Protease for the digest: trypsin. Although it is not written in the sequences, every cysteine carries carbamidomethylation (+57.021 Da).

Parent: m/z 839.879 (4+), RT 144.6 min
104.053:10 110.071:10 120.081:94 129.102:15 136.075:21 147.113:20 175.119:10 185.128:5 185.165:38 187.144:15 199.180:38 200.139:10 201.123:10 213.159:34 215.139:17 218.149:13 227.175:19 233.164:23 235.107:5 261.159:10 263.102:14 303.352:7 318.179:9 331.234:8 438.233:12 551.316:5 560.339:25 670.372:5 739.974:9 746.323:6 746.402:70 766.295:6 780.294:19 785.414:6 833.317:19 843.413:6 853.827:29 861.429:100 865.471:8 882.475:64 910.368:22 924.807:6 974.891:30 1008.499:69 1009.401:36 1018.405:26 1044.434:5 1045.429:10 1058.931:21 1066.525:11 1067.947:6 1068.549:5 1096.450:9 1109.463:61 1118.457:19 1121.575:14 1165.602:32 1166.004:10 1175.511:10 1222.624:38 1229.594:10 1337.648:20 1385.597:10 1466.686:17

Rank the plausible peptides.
{"MGNEYTHPDDFDHFIESVTLFN(+0.98)GETQLAK": 0.99}

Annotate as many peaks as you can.
104.053 → imm M
110.071 → imm H
120.081 → imm F
129.102 → y1-H2O
136.075 → imm Y
147.113 → y1
185.128 → LA internal
187.144 → TL-CO internal
200.139 → y2-H2O
201.123 → y2-NH3
215.139 → TL internal
218.149 → y2
233.164 → FI-CO internal
235.107 → DF-CO internal
261.159 → FI internal
263.102 → DF internal
331.234 → y3
560.339 → y5
746.402 → y7
780.294 → b13++
833.317 → b7
843.413 → y8-H2O
853.827 → b14++
861.429 → y8
910.368 → b15++
974.891 → b16++
1008.499 → y9
1009.401 → b17-H2O++
1018.405 → b17++
1058.931 → b18-H2O++
1067.947 → b18++
1109.463 → b19-H2O++
1118.457 → b19++
1121.575 → y10
1166.004 → b20-H2O++
1222.624 → y11

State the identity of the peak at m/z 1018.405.
At m/z 1018.405: b17++, corresponding to the first 17 residues (MGNEYTHPDDFDHFIES), charge 2+.

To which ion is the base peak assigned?
Identity of m/z 861.429: y8 - the last 8 residues (NGETQLAK), charge 1+.